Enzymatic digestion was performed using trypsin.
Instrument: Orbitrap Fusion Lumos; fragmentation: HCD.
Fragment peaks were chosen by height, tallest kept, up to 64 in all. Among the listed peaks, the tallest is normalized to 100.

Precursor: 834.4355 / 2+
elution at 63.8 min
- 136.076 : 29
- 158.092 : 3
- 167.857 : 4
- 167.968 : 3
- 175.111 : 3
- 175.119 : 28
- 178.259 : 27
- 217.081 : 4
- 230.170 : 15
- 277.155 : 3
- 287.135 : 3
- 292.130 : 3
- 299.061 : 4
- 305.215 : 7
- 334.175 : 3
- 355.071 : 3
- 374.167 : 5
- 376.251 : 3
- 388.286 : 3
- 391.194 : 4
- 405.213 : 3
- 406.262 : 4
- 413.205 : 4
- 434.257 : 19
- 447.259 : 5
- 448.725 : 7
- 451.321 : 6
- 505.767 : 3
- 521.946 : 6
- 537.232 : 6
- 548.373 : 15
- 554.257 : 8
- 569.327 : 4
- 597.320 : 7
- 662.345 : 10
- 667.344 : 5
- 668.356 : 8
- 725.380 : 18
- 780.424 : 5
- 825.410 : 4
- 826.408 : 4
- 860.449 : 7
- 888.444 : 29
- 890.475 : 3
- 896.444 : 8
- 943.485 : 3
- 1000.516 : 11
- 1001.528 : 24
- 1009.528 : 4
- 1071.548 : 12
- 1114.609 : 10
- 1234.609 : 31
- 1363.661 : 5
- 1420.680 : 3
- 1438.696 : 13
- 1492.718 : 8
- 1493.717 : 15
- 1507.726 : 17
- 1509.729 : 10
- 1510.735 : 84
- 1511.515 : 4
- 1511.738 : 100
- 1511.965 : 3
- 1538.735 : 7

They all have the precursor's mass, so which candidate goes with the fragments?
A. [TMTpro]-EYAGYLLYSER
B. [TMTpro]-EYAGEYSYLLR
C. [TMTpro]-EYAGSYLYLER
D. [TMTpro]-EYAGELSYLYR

A, that is, [TMTpro]-EYAGYLLYSER.

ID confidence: 99%
Assigned peaks: 136.076 (imm Y), 158.092 (y1-NH3), 175.119 (y1), 287.135 (y2-NH3), 292.130 (internal YAG), 305.215 (cleaved tag), 334.175 (y5^2+), 374.167 (y3-NH3), 391.194 (y3), 405.213 (internal AGYL), 406.262 (a1), 434.257 (b1), 447.259 (internal GYLL), 537.232 (y4-NH3), 554.257 (y4), 569.327 (a2), 597.320 (b2), 667.344 (y5), 668.356 (b3), 725.380 (b4), 780.424 (y6), 860.449 (a5), 888.444 (b5), 943.485 (y7), 1000.516 (y8), 1001.528 (b6), 1071.548 (y9), 1114.609 (b7), 1234.609 (y10)
Probable co-eluting peptide: [TMTpro]-DGGQYALVAAC[Carbamidomethyl]AAGGQGHAM[Oxidation]IVEAYPK[TMTpro], 4+, precursor 833.18. Ions: 451.321 (y1), 548.373 (y2), 662.345 (b4), 825.410 (b5), 896.444 (b6), 1009.528 (b7)